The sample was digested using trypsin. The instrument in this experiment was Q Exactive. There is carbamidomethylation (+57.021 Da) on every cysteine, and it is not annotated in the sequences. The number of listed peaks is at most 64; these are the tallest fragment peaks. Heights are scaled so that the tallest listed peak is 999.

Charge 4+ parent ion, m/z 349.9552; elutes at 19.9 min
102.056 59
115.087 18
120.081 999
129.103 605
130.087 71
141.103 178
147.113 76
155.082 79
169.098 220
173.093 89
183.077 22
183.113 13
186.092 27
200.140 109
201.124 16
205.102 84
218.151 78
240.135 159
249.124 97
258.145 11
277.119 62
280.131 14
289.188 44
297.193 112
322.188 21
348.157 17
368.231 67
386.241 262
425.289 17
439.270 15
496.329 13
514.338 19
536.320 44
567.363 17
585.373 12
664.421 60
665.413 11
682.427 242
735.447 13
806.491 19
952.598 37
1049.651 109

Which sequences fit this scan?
{"FEAPAAKPAKPAAK": 0.99}

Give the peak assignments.
147.113  y1
218.151  y2
289.188  y3
386.241  y4
514.338  y5
585.373  y6
682.427  y7
952.598  y10
1049.651  y11
277.119  b2
348.157  b3
129.103  y1-H2O
130.087  y1-NH3
200.140  y2-H2O
201.124  y2-NH3
368.231  y4-H2O
249.124  a2
141.103  internal AP-CO
169.098  internal AP
240.135  internal APA
297.193  internal AKP
425.289  internal KPAK
536.320  internal PAAKPA
102.056  Imm-E
120.081  Imm-F

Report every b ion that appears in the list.
b2 and b3.

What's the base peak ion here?
At m/z 120.081: Imm-F, corresponding to the immonium ion of phenylalanine.

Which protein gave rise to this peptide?
Oxaloacetate decarboxylase alpha chain (oadA, A0A0B7GW12, Treponema phagedenis), residues 452 to 465.